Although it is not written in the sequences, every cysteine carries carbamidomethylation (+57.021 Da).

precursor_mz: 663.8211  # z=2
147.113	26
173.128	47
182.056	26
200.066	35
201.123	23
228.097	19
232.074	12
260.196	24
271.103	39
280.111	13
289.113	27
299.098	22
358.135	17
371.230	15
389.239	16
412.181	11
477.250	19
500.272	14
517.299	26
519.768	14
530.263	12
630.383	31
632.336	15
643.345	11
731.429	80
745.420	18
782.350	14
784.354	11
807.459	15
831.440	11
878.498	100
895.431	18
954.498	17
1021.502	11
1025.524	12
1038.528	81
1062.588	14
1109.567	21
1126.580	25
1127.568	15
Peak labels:
y1	147.113
b2-H2O	200.066
int AC	232.074
y2	260.196
b3-H2O	271.103
b3	289.113
y3-H2O	371.230
y3	389.239
y4-NH3	500.272
y4	517.299
y8²⁺	519.768
y5	630.383
y6	731.429
y7	878.498
y8-NH3	1021.502
y8	1038.528
y9	1109.567
ID: [+43.0058]-SSACFTLQELK
ID confidence: almost certain, 99%
PTMs: carbamylation on the N-terminus; Molecular formula: C56H91N15O20S; Theoretical neutral mass: 1325.6286 Da; Precursor error: -0.7 ppm; Explained intensity: 59%; Cleavages seen: 9 of 10; Protein match: Ran GTPase-activating protein 1 (RANGAP1, P46060); Species: Homo sapiens; Observed mass: 1325.628 Da; Order taken from the database: S1-S2

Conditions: Sample: Homo sapiens. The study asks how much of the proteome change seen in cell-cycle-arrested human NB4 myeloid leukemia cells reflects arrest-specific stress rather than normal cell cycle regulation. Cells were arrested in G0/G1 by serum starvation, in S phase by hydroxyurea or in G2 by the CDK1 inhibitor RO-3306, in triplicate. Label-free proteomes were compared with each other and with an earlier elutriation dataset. Recorded for this sample: strain: NB4; material: cells; medium: RPMI-1640; method: label-free nanoLC-MS/MS, Q Exactive, Top10 HCD. The enzyme used for digestion was trypsin. The fragments were produced by HCD.